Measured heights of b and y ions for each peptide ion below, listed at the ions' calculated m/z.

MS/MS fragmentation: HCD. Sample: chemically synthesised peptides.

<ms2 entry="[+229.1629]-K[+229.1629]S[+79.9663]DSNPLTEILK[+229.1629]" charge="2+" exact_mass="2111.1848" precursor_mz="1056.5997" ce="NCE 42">
<peak_mz>376.276 489.360 587.428 602.444 731.486 832.534 945.618 1042.671 1243.746</peak_mz>
<intensity>9999 5497 4599 3501 1600 1899 400 2600 900</intensity>
<ann>"y(1)" "y(2)" "b(1)" "y(3)" "y(4)" "y(5)" "y(6)" "y(7)" "y(9)"</ann>
</ms2>

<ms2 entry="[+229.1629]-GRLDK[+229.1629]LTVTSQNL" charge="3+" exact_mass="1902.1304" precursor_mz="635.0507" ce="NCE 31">
<peak_mz>132.102 222.150 246.145 336.206 514.834 571.377 621.900 671.435 721.958 765.474 829.504 886.525 1232.741</peak_mz>
<intensity>1874 312 4374 5312 625 1250 1874 2812 2812 3749 9999 5934 625</intensity>
<ann>"y(1)" "b(2)^2+" "y(2)" "b(4)^2+" "b(5)^2+" "b(6)^2+" "b(7)^2+" "b(8)^2+" "b(9)^2+" "b(10)^2+" "b(11)^2+" "b(12)^2+" "y(9)"</ann>
</ms2>

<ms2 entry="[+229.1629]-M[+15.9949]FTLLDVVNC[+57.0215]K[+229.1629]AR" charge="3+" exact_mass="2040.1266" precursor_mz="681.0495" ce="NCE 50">
<peak_mz>175.119 246.156 302.211 377.206 382.226 439.247 488.782 524.274 538.316 595.829 603.414 625.322 652.371 708.913 738.406 763.445 877.488 966.517 976.556 1075.624 1190.651 1303.735 1416.819 1517.867</peak_mz>
<intensity>9999 1899 400 2700 700 600 1000 1100 3899 400 1000 1800 500 1100 1300 1500 3401 600 3300 3100 2800 1600 500 300</intensity>
<ann>"y(1)" "y(2)" "y(3)^2+" "b(1)" "y(4)^2+" "y(5)^2+" "y(6)^2+" "b(2)" "y(7)^2+" "y(8)^2+" "y(3)" "b(3)" "y(9)^2+" "y(10)^2+" "b(4)" "y(4)" "y(5)" "b(6)" "y(6)" "y(7)" "y(8)" "y(9)" "y(10)" "y(11)"</ann>
</ms2>

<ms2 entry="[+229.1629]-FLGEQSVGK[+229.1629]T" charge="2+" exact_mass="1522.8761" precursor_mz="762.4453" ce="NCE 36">
<peak_mz>377.239 477.323 490.323 534.345 547.344 633.413 676.387 702.916 720.445 804.445 848.504 891.477 977.547 990.546 1034.568 1047.567 1147.652</peak_mz>
<intensity>9999 1400 4399 6098 2099 1899 3501 3100 2700 2500 1600 2500 600 1600 2800 900 2199</intensity>
<ann>"b(1)" "y(2)" "b(2)" "y(3)" "b(3)" "y(4)" "b(4)" "b(9)^2+" "y(5)" "b(5)" "y(6)" "b(6)" "y(7)" "b(7)" "y(8)" "b(8)" "y(9)"</ann>
</ms2>

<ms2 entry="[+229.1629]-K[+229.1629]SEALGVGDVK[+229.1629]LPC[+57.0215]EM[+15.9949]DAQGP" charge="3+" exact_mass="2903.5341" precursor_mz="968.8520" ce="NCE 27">
<peak_mz>116.071 173.092 301.151 372.188 402.255 437.774 494.316 522.826 572.361 600.871 658.385 707.919 886.548 943.090 987.624 1020.376 1133.460 1136.153 1143.714 1209.671 1267.184 1302.703 1315.762 1366.732</peak_mz>
<intensity>606 1313 808 303 404 303 404 505 1212 505 2323 808 4545 9999 404 1616 404 505 505 404 606 1413 303 909</intensity>
<ann>"y(1)" "y(2)" "y(3)" "y(4)" "b(3)^2+" "b(4)^2+" "b(5)^2+" "b(6)^2+" "b(7)^2+" "b(8)^2+" "b(9)^2+" "b(10)^2+" "b(11)^2+" "b(12)^2+" "b(5)" "y(9)" "y(10)" "b(15)^2+" "b(7)" "b(16)^2+" "b(17)^2+" "b(18)^2+" "b(9)" "b(19)^2+"</ann>
</ms2>